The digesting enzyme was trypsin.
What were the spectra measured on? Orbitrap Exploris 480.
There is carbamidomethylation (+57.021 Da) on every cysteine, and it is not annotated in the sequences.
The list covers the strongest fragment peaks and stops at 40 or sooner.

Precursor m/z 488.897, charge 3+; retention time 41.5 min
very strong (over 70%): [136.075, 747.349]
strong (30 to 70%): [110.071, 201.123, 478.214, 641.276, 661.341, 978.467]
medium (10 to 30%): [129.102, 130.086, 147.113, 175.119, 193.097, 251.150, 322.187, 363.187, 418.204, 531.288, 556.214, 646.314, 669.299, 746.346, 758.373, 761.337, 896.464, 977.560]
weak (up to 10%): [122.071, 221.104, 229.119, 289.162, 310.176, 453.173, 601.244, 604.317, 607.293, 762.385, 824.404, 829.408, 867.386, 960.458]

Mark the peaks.
147.113: y1 | 363.187: y3 | 478.214: y4 | 641.276: y5 | 251.150: b2 | 322.187: b3 | 604.317: b7 | 661.341: b8 | 824.404: b9 | 129.102: y1-H2O | 130.086: y1-NH3 | 110.071: immonium H | 136.075: immonium Y

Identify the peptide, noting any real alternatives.
IHAPAGGGYYN(deam)SEK
Estimated confidence: secure
Lower-ranked matches: none in contention

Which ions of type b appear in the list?
b2, b3, b7, b8 and b9.

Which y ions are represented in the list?
y1, y3, y4 and y5.

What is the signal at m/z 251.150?
The peak at m/z 251.150 belongs to b2, i.e. the first 2 residues (IH), charge 1+.

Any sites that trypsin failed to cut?
None.